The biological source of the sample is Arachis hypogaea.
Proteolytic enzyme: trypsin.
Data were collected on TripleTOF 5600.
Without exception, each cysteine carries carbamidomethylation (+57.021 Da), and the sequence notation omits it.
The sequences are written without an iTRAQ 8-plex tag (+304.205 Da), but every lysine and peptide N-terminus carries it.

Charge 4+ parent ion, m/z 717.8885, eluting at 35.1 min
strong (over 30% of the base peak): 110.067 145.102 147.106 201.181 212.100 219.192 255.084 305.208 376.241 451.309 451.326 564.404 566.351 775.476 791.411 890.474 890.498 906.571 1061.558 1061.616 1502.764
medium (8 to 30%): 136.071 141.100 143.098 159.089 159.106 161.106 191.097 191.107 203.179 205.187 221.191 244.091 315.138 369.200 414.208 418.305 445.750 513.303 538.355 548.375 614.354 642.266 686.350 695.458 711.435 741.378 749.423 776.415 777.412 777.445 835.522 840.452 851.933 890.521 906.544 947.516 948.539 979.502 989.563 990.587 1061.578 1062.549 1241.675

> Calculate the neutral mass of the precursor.
M = (m/z − 1.00728) × 4 = 2867.525 Da.

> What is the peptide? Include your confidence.
1. AHTYLGNPTNEAEIFPNMLK (99%)

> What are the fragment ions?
[(445.750, "b5++"), (451.326, "y1"), (513.303, "b2"), (564.404, "y2"), (614.354, "b3"), (749.423, "a4"), (777.412, "b4"), (851.933, "b13++"), (890.498, "b5"), (906.544, "y5"), (947.516, "b6"), (1061.578, "b7"), (1241.675, "b9-H2O"), (1502.764, "b11")]